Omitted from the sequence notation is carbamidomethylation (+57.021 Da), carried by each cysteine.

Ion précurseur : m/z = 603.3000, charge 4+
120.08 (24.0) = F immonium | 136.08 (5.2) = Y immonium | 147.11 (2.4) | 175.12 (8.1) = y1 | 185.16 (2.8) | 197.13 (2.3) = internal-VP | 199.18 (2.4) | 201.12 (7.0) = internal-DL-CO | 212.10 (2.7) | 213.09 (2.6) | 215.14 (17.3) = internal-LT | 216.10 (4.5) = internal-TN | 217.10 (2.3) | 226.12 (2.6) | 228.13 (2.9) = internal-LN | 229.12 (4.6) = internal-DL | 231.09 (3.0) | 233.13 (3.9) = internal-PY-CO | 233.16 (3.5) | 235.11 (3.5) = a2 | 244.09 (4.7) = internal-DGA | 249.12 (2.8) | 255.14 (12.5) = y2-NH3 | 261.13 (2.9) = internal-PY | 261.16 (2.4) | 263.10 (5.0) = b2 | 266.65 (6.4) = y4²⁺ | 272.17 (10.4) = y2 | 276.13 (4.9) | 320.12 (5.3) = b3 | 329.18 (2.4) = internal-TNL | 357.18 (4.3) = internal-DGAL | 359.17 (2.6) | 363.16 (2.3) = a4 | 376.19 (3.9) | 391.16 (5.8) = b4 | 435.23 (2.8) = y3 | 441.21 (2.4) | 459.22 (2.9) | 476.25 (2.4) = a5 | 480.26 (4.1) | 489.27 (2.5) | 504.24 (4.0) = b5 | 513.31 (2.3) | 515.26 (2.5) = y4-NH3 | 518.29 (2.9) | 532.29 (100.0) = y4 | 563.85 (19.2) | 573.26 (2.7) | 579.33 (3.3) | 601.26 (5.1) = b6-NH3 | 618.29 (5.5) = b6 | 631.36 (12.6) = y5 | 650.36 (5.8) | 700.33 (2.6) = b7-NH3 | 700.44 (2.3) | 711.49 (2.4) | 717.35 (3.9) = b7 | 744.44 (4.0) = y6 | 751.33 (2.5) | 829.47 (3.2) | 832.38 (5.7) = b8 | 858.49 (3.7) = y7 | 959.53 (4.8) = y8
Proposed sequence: FDGALNVDLTEFQ(deam)TNLVPYPR
Conf.: very likely
Other candidates: none in contention
Mass error: -5.9 ppm; Backbone bonds with an ion: 15 of 20; Order not shown by the fragments: F1-D2, L9-Q13

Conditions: This sample is of Homo sapiens origin. Sample details: run type: fraction series; strain: HEK293; material: cells; dose: 250 µg peptide; fraction: 02. Protein digestion was performed with trypsin. For these spectra the fragmentation method was HCD.